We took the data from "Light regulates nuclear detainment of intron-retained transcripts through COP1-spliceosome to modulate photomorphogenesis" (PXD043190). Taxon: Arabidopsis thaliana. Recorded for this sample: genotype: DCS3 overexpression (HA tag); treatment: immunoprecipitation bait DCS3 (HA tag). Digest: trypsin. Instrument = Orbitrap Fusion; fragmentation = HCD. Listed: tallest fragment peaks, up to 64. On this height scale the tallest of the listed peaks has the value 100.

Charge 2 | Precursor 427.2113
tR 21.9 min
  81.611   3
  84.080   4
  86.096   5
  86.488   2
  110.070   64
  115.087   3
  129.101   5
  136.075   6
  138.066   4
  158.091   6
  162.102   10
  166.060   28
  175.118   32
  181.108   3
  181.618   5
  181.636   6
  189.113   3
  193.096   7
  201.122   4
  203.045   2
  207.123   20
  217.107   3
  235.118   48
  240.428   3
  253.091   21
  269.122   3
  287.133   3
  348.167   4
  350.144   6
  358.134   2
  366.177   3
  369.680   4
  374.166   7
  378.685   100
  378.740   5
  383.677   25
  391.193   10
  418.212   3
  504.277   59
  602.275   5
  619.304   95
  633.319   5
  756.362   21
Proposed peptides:
  PHDISER - very strong
Elemental formula: C35H56N12O13
Calculated mass: 852.4090 Da
Precursor error: -1.1 ppm
Cleavages seen: 5 of 6
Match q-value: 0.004
Measured neutral mass: 852.408 Da
Order taken from the database: S5-E6
Peak identities:
175.118  y(1)
391.193  y(3)
504.277  y(4)
619.304  y(5)
756.362  y(6)
378.685  y(6)^2+
235.118  b(2)
350.144  b(3)
158.091  y(1)-17
287.133  y(2)-17
374.166  y(3)-17
602.275  y(5)-17
369.680  y(6)-18^2+
217.107  b(2)-18
207.123  a(2)
201.122  internal IS
253.091  internal HD
366.177  internal HDI
86.096  imm L/I
110.070  imm H